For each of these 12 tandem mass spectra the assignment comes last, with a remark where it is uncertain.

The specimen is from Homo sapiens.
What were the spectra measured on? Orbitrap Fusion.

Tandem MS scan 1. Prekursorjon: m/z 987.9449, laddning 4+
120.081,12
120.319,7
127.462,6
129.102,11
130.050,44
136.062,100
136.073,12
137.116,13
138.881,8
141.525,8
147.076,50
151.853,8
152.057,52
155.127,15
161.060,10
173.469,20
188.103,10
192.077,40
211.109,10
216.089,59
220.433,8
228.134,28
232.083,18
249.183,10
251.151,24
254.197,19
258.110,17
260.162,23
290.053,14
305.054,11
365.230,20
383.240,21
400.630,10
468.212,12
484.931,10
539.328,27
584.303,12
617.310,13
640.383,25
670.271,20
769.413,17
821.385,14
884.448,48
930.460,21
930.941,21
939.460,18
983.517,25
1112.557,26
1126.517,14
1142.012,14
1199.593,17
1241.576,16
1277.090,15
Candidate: no peptide assigned

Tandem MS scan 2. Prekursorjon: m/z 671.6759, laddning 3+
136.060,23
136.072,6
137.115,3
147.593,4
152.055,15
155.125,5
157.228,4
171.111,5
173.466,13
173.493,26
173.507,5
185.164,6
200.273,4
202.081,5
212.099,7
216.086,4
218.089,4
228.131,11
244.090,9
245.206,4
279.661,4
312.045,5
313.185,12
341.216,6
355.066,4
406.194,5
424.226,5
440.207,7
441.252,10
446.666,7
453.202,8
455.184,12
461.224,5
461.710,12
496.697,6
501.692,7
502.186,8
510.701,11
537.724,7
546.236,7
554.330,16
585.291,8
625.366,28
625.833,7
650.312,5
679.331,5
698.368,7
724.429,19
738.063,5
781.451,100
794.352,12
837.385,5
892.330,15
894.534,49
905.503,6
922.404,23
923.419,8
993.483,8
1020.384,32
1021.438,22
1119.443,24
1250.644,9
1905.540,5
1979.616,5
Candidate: SNS[Phospho]R[Label:13C(6)15N(4)]LEDQVIGVALQASK[Label:13C(6)15N(2)]
Assignment confidence: medium
Close rivals: S[Phospho]NSR[Label:13C(6)15N(4)]LEDQVIGVALQASK[Label:13C(6)15N(2)] [very low]
The peaks do not settle the modification site.
Ions assigned under the best match: 137.115 y1-H2O | 155.125 y1 | 171.111 internal IG | 202.081 b2 | 228.131 internal QV | 244.090 internal DQ | 313.185 y3 | 341.216 internal QVI | 424.226 y4-NH3 | 441.252 y4 | 446.666 b7++ | 461.710 b8-H3PO4++ | 501.692 b8-H2O++ | 502.186 b8-NH3++ | 510.701 b8++ | 554.330 y5 | 625.366 y6 | 679.331 b6-H3PO4 | 724.429 y7 | 781.451 y8 | 794.352 b7-H3PO4 | 892.330 b7 | 894.534 y9 | 922.404 b8-H3PO4 | 923.419 b8-H3PO4 isotope | 1020.384 b8 | 1119.443 b9

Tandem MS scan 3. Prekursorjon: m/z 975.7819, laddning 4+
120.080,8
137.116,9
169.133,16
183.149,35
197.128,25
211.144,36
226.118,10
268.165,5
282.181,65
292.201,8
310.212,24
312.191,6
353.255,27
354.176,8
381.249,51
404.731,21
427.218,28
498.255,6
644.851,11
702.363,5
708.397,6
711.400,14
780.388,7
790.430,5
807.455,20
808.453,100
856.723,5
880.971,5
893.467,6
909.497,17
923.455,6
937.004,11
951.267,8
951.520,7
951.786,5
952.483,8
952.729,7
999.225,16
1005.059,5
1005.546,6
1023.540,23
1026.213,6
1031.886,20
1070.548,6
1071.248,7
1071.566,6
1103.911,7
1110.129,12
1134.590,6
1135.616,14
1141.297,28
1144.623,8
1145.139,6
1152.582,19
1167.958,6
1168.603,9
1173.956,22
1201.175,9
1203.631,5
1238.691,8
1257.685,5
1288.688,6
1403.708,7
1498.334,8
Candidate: unassigned

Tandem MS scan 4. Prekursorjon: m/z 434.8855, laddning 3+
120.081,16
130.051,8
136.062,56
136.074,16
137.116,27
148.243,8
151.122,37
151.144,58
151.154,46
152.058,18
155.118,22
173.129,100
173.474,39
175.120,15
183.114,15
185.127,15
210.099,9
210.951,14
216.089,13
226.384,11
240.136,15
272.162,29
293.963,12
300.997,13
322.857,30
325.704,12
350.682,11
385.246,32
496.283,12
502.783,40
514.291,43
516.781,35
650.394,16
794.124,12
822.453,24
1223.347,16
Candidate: SLS[Phospho]LGDK[Label:13C(6)15N(2)]EISR[Label:13C(6)15N(4)]
Assignment confidence: fairly high
Close rivals: S[Phospho]LSLGDK[Label:13C(6)15N(2)]EISR[Label:13C(6)15N(4)] [very low]
The peaks do not settle the modification site.
Mods: phosphorylation on S3, a heavy SILAC label on K7 and a heavy SILAC label on R11
Calculated monoisotopic mass: 1301.6347 Da
Mass error: -0.0 ppm
Cleavages seen: 6 of 10
Ions assigned under the best match: 173.129 a2 | 183.114 b2-H2O | 185.127 y1 | 272.162 y2 | 325.704 y5++ | 385.246 y3 | 496.283 y4-H2O | 502.783 y9-H3PO4++ | 514.291 y4 | 650.394 y5 | 822.453 y7

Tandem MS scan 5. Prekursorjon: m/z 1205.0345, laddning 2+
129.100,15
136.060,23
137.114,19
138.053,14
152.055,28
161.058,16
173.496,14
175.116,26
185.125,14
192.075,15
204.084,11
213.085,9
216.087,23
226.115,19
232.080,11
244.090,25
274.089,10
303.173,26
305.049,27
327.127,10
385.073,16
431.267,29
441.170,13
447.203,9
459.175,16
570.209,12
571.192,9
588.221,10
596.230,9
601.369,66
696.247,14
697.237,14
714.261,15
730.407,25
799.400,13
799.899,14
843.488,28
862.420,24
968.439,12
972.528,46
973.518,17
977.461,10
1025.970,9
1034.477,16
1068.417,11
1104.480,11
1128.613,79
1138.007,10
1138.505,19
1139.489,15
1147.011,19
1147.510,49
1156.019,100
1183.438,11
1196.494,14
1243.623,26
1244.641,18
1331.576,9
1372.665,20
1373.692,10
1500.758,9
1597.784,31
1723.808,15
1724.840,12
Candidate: NENTEGS[Phospho]PQEDGVELEGLKQR
Assignment confidence: high
Mods: phosphorylation on S7
Calculated monoisotopic mass: 2408.0493 Da
Mass error: +2.1 ppm
Cleavages seen: 15 of 20
Ions assigned: 175.116 y1 | 226.115 internal PQ | 244.090 b2 | 303.173 y2 | 431.267 y3 | 441.170 b4-H2O | 459.175 b4 | 570.209 b5-H2O | 571.192 b5-NH3 | 588.221 b5 | 601.369 y5 | 714.261 b7-H3PO4 | 730.407 y6 | 799.400 y14++ | 799.899 y14++ isotope | 843.488 y7 | 862.420 y16-H3PO4++ | 972.528 y8 | 973.518 y8 isotope | 977.461 y18-H3PO4++ | 1034.477 y19-H3PO4++ | 1068.417 b10-H3PO4 | 1128.613 y10 | 1139.489 y20-NH3++ | 1156.019 precursor-H3PO4++ | 1183.438 b11-H3PO4 | 1196.494 precursor-NH3++ | 1243.623 y11 | 1244.641 y11 isotope | 1372.665 y12 | 1500.758 y13 | 1597.784 y14 | 1723.808 y16-H3PO4 | 1724.840 y16-H3PO4 isotope

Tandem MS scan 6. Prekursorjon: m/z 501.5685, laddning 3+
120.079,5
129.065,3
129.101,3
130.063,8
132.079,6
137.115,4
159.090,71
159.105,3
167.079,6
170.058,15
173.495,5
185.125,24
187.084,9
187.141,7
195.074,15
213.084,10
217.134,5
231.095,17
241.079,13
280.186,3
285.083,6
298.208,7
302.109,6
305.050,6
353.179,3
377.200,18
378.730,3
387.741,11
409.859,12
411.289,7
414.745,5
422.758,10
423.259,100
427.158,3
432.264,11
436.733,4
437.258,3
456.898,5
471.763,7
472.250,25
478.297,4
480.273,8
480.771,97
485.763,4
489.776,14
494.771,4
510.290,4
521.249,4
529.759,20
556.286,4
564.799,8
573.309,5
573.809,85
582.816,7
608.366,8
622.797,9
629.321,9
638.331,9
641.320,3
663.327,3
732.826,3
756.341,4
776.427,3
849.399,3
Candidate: EEWDAR[Label:13C(6)15N(4)]QS[Phospho]IIR[Label:13C(6)15N(4)]
Assignment confidence: high
Mods: a heavy SILAC label on R6, phosphorylation on S8 and a heavy SILAC label on R11
Calculated monoisotopic mass: 1501.6829 Da
Mass error: +0.5 ppm
Cleavages seen: 7 of 10
Ions assigned: 159.090 imm(W) | 185.125 y1 | 231.095 a2 | 241.079 b2-H2O | 298.208 y2 | 302.109 internal WD | 353.179 internal DAR[Label:13C(6)15N(4)] | 387.741 y6-H3PO4++ | 411.289 y3 | 423.259 y7-H3PO4++ | 427.158 b3-H2O | 436.733 y6++ | 472.250 y7++ | 480.771 y8-H3PO4++ | 521.249 y8-NH3++ | 529.759 y8++ | 573.809 y9-H3PO4++ | 608.366 y5-H3PO4 | 622.797 y9++ | 638.331 y10-H3PO4++

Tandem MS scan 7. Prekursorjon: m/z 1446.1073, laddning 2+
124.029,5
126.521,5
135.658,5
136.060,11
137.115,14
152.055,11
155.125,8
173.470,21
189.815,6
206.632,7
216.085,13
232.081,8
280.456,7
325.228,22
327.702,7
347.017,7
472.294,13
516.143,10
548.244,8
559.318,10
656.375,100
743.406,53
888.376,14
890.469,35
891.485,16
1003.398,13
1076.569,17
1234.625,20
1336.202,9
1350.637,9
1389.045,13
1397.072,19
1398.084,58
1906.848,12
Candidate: unidentified

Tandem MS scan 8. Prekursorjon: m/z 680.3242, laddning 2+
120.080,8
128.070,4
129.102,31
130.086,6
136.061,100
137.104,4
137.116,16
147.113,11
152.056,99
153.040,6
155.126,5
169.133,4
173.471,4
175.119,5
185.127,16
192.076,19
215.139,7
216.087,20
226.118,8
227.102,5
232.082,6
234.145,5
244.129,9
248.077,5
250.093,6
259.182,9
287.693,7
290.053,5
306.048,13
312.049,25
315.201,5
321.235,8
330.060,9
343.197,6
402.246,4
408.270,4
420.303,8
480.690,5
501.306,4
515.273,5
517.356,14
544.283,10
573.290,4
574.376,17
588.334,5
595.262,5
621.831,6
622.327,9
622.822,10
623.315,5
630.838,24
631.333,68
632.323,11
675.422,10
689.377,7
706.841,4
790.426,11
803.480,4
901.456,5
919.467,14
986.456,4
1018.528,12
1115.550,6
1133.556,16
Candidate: KDVETTSSVS[Phospho]VK
Assignment confidence: low
Close rivals: KDVETTSS[Phospho]VSVK [very low]; KDVETTS[Phospho]SVSVK [very low]
The peaks do not settle the modification site.
Ions assigned under the best match: 129.102 y1-H2O | 130.086 y1-NH3 | 147.113 y1 | 226.118 b2-H2O | 227.102 b2-NH3 | 244.129 b2 | 315.201 a3 | 343.197 b3 | 501.306 y5-H3PO4 | 573.290 b5 | 588.334 y6-H3PO4 | 631.333 precursor-H3PO4++ | 689.377 y7-H3PO4 | 790.426 y8-H3PO4 | 919.467 y9-H3PO4 | 1018.528 y10-H3PO4 | 1115.550 b11-H3PO4 | 1133.556 y11-H3PO4

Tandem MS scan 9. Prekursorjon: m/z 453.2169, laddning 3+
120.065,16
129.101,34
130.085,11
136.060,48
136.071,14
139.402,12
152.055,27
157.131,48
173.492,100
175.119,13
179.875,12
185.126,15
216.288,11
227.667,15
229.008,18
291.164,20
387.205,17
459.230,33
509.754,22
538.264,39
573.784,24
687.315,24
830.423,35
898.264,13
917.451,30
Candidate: LAGTSGS[Phospho]DKGLSGK
Assignment confidence: medium
Close rivals: LAGTS[Phospho]GSDKGLSGK [very low]; LAGTSGSDKGLS[Phospho]GK [very low]
The peaks do not settle the modification site.
Ions assigned under the best match: 129.101 y1-H2O | 130.085 y1-NH3 | 157.131 a2 | 185.126 b2 | 291.164 y3 | 387.205 y8-H3PO4++ | 459.230 y10-H3PO4++ | 509.754 y11-H3PO4++ | 538.264 y12-H3PO4++ | 573.784 y13-H3PO4++ | 830.423 y9-H3PO4 | 917.451 y10-H3PO4

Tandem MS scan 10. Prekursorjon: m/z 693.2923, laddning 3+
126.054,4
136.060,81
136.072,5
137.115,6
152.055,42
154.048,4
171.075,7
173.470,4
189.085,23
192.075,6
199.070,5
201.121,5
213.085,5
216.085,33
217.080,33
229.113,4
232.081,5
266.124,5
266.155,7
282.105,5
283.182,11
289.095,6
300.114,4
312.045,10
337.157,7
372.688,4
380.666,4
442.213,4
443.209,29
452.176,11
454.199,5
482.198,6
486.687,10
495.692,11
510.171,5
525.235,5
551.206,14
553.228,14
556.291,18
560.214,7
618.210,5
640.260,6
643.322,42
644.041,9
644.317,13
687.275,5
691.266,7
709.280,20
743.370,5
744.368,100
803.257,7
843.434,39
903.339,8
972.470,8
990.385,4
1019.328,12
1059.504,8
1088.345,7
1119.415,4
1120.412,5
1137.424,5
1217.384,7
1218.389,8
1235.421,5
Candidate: SEAGHASS[Phospho]PDSEVTSLC[Carbamidomethyl]QK[Label:13C(6)15N(2)]
Assignment confidence: fairly high
Mods: phosphorylation on S8, carbamidomethylation on C17 and a heavy SILAC label on K19
Calculated monoisotopic mass: 2076.8551 Da
Mass error: -0.0 ppm
Cleavages seen: 12 of 18
Ions assigned: 137.115 y1-H2O | 189.085 a2 | 199.070 b2-H2O | 201.121 internal VT | 213.085 internal PD | 217.080 b2 | 229.113 internal EV | 266.124 internal AGH | 266.155 y2-NH3 | 282.105 internal PDS-H2O | 283.182 y2 | 289.095 internal C[Carbamidomethyl]Q | 300.114 internal PDS | 337.157 internal AGHA | 372.688 y6++ | 443.209 y3 | 454.199 a5 | 482.198 b5 | 510.171 b10++ | 525.235 a6 | 553.228 b6 | 556.291 y4 | 618.210 b12++ | 640.260 b7 | 643.322 y5 | 644.317 y5 isotope | 687.275 precursor-H2O+++ | 709.280 b8-H3PO4 | 744.368 y6 | 843.434 y7 | 972.470 y8 | 1019.328 b10 | 1059.504 y9 | 1088.345 b11-H2O | 1137.424 b12-H3PO4 | 1217.384 b12-H2O | 1218.389 b12-H2O isotope

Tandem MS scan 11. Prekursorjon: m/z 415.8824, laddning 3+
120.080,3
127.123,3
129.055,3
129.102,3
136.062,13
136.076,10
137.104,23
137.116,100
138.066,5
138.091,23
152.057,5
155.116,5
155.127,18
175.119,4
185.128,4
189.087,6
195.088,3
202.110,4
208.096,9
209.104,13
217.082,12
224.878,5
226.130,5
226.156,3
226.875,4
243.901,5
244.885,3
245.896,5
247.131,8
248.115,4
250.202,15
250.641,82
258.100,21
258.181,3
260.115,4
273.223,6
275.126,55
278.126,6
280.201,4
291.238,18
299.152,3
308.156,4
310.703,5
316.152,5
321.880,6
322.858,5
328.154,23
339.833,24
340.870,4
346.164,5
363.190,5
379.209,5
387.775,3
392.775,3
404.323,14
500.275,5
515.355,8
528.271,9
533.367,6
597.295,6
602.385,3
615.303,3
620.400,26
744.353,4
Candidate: HHAS[Phospho]ISELK[Label:13C(6)15N(2)]K[Label:13C(6)15N(2)]
Assignment confidence: high
Mods: phosphorylation on S4, a heavy SILAC label on K9 and a heavy SILAC label on K10
Calculated monoisotopic mass: 1244.6249 Da
Mass error: +0.3 ppm
Cleavages seen: 7 of 9
Ions assigned: 137.116 y1-H2O | 138.066 b2++ | 155.127 y1 | 208.096 b4-H3PO4++ | 247.131 a2 | 258.181 y4-H2O++ | 273.223 y2-H2O | 275.126 b2 | 291.238 y2 | 308.156 b6-H3PO4++ | 310.703 y5++ | 328.154 b3-H2O | 346.164 b3 | 404.323 y3 | 515.355 y4-H2O | 528.271 b5-H3PO4 | 533.367 y4 | 602.385 y5-H2O | 615.303 b6-H3PO4 | 620.400 y5 | 744.353 b7-H3PO4

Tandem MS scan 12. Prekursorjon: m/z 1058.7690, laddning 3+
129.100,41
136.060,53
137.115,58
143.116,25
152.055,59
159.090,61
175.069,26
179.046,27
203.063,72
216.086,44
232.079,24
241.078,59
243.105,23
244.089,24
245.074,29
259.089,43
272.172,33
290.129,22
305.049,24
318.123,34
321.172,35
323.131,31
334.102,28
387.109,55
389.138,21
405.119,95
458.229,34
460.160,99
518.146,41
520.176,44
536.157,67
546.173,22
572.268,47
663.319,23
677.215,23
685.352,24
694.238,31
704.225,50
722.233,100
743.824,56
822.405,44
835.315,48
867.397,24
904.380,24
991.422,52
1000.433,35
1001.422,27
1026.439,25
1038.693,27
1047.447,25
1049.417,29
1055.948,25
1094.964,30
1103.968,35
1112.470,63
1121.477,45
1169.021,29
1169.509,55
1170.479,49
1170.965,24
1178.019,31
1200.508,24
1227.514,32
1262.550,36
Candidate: unknown